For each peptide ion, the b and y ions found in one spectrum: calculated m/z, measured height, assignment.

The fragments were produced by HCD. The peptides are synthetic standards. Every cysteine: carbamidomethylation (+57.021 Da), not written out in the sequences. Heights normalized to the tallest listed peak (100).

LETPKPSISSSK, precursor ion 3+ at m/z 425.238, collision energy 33
[930.5255, 13%](y9)  [833.4727, 10%](y8)  [705.3777, 100%](y7)
[608.3250, 11%](y6)  [580.8115, 14%](y11(2+))  [521.2930, 12%](y5)
[516.2902, 46%](y10(2+))  [465.7664, 26%](y9(2+))  [417.2400, 22%](y8(2+))
[408.2089, 21%](y4)  [353.1925, 7%](y7(2+))  [321.1768, 10%](y3)
[243.1339, 38%](b2)  [234.1448, 12%](y2)  [147.1128, 45%](y1)

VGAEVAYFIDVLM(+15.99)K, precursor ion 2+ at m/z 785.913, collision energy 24
[1343.6915, 11%](y11)  [1214.6489, 27%](y10)  [1115.5806, 100%](y9)
[1065.5251, 8%](b10)  [1044.5435, 98%](y8)  [950.4982, 13%](b9)
[881.4801, 55%](y7)  [837.4141, 16%](b8)  [734.4117, 34%](y6)
[690.3457, 23%](b7)  [672.3494, 6%](y11(2+))  [621.3276, 25%](y5)
[527.2824, 39%](b6)  [506.3007, 15%](y4)  [456.2453, 35%](b5)
[407.2323, 15%](y3)  [357.1768, 65%](b4)  [294.1482, 19%](y2)
[228.1343, 16%](b3)  [157.0972, 12%](b2)  [147.1128, 6%](y1)

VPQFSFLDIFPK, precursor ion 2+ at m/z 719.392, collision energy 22
[1338.7092, 1%](y11)  [1241.6565, 11%](y10)  [1194.6194, 9%](b10)
[1113.5979, 13%](y9)  [1047.5509, 4%](b9)  [966.5295, 12%](y8)
[934.4669, 9%](b8)  [879.4974, 5%](y7)  [819.4399, 2%](b7)
[732.4291, 5%](y6)  [706.3559, 2%](b6)  [669.8583, 100%](y11(2+))
[621.3319, 12%](y10(2+))  [619.3450, 5%](y5)  [559.2875, 3%](b5)
[504.3181, 12%](y4)  [483.7684, 1%](y8(2+))  [472.2554, 7%](b4)
[391.2340, 8%](y3)  [325.1870, 6%](b3)  [244.1656, 21%](y2)
[197.1284, 8%](b2)  [147.1128, 1%](y1)

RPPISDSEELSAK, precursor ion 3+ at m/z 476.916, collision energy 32
[965.4422, 15%](y9)  [882.4316, 8%](b8)  [878.4102, 12%](y8)
[763.3832, 31%](y7)  [676.3512, 25%](y6)  [666.3569, 41%](b6)
[641.8173, 4%](b12(2+))  [547.3086, 43%](y5)  [464.2980, 55%](b4)
[418.2660, 30%](y4)  [382.1953, 2%](y7(2+))  [351.2139, 7%](b3)
[305.1819, 42%](y3)  [254.1611, 100%](b2)  [218.1499, 21%](y2)
[176.1106, 4%](b3(2+))  [147.1128, 47%](y1)

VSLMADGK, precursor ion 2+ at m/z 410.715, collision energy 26
[721.3549, 100%](y7)  [634.3229, 75%](y6)  [617.2963, 10%](b6)
[521.2388, 50%](y5)  [390.1983, 29%](y4)  [319.1612, 14%](y3)
[317.6651, 5%](y6(2+))  [300.1918, 2%](b3)  [204.1343, 24%](y2)
[187.1077, 27%](b2)  [147.1128, 8%](y1)

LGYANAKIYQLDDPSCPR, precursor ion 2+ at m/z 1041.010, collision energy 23
[1491.7261, 10%](y12)  [1465.7322, 72%](b13)  [1363.6311, 20%](y11)
[1350.7052, 26%](b12)  [1250.5470, 29%](y10)  [1235.6783, 5%](b11)
[1087.4836, 11%](y9)  [994.5356, 5%](b9)  [959.4251, 4%](y8)
[955.9569, 5%](y16(2+))  [874.4252, 10%](y15(2+))  [846.3411, 4%](y7)
[831.4723, 26%](b8)  [731.3141, 27%](y6)  [718.3882, 10%](b7)
[616.2872, 100%](y5)  [272.1717, 4%](y2)

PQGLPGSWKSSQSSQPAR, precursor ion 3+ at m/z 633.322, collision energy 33
[1502.7346, 3%](y14)  [1261.6284, 2%](y11)  [1075.5491, 11%](y10)
[947.4541, 38%](y9)  [900.9530, 5%](y17(2+))  [860.4221, 16%](y8)
[836.9237, 19%](y16(2+))  [823.4097, 4%](b8)  [808.4130, 9%](y15(2+))
[773.3900, 9%](y7)  [751.8710, 100%](y14(2+))  [703.3445, 4%](y13(2+))
[674.8339, 4%](y12(2+))  [645.3315, 16%](y6)  [637.3304, 2%](b7)
[631.3178, 4%](y11(2+))  [627.3173, 3%](b12(2+))  [558.2994, 6%](y5)
[538.2782, 5%](y10(2+))  [493.2769, 2%](b5)  [471.2674, 3%](y4)
[396.2242, 21%](b4)  [343.2088, 12%](y3)  [283.1401, 31%](b3)
[226.1186, 27%](b2)  [175.1190, 10%](y1)

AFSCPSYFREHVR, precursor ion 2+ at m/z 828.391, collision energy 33
[1481.6631, 17%](b12)  [1382.5946, 17%](b11)  [1245.5358, 19%](b10)
[1190.6066, 12%](y9)  [1116.4932, 14%](b9)  [675.8222, 19%](y10(2+))
[595.8069, 31%](y9(2+))  [540.2889, 18%](y4)  [411.2463, 47%](y3)
[306.1448, 19%](b3)  [274.1874, 14%](y2)  [219.1128, 45%](b2)
[175.1190, 100%](y1)

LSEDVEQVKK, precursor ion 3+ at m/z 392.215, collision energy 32
[974.5153, 4%](y8)  [845.4727, 100%](y7)  [730.4457, 46%](y6)
[631.3774, 91%](y5)  [544.2613, 2%](b5)  [531.2773, 23%](y9(2+))
[502.3347, 35%](y4)  [487.7613, 9%](y8(2+))  [445.1929, 10%](b4)
[423.2400, 20%](y7(2+))  [374.2762, 39%](y3)  [365.7265, 19%](y6(2+))
[316.1923, 4%](y5(2+))  [275.2078, 76%](y2)  [201.1234, 31%](b2)
[187.6417, 1%](y3(2+))  [147.1128, 48%](y1)

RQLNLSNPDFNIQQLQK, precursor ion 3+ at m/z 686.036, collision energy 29
[1412.7281, 2%](b12)  [1344.6907, 2%](y11)  [1299.6440, 6%](b11)
[1230.6477, 17%](y10)  [1185.6011, 4%](b10)  [1133.5950, 9%](y9)
[1038.5327, 24%](b9)  [1018.5680, 24%](y8)  [923.5057, 1%](b8)
[891.4683, 1%](b15(2+))  [871.4996, 27%](y7)  [834.9263, 2%](b14(2+))
[826.4530, 100%](b7)  [770.8970, 1%](b13(2+))  [757.4567, 20%](y6)
[712.4100, 25%](b6)  [706.8677, 6%](b12(2+))  [672.8489, 2%](y11(2+))
[650.3256, 4%](b11(2+))  [644.3726, 38%](y5)  [625.3780, 25%](b5)
[615.8275, 32%](y10(2+))  [593.3042, 3%](b10(2+))  [519.7700, 2%](b9(2+))
[516.3140, 15%](y4)  [512.2939, 33%](b4)  [509.7876, 2%](y8(2+))
[462.2565, 1%](b8(2+))  [436.2534, 1%](y7(2+))  [413.7301, 1%](b7(2+))
[398.2510, 7%](b3)  [388.2554, 11%](y3)  [379.2320, 1%](y6(2+))
[356.7086, 1%](b6(2+))  [322.6899, 1%](y5(2+))  [313.1927, 4%](b5(2+))
[285.1670, 3%](b2)  [275.1714, 11%](y2)  [256.6506, 6%](b4(2+))
[147.1128, 15%](y1)